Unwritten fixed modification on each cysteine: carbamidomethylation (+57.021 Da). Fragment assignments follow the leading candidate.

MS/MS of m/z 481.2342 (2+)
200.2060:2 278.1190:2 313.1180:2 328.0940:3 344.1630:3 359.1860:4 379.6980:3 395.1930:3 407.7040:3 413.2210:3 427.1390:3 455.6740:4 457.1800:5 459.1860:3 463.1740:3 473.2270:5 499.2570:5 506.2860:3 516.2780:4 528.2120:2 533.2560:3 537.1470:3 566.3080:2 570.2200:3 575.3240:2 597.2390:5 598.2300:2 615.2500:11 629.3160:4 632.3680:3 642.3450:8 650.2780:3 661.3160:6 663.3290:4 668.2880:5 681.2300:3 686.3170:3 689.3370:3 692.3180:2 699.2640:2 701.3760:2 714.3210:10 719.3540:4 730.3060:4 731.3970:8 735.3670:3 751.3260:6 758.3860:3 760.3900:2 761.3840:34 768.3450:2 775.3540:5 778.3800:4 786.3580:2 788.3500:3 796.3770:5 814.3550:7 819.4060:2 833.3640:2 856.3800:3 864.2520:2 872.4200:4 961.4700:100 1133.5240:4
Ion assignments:
642.35 → y6
407.70 → y8(2+)
457.18 → b4
528.21 → b5
615.25 → b6
714.32 → b7
796.38 → y8-H2O
597.24 → b6-H2O
686.32 → a7
961.47 → precursor
Plausible peptides: {"FGDHASVTK": "90%"}
PTMs: none
Formula: C42H64N12O14
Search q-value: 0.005
Protein: UDP-galactopyranose mutase (PDIGIT_LOCUS7641, A0A9W4XN45)
Residues: 260-268
Species: Periconia digitata
Precursor neutral mass: 960.454 Da

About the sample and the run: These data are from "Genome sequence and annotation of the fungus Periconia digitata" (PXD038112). Species of origin: Periconia digitata. Conditions of this sample: strain: Y3 (CNCM I-4278); material: mycelium. Protease used: trypsin. MS used: timsTOF Pro.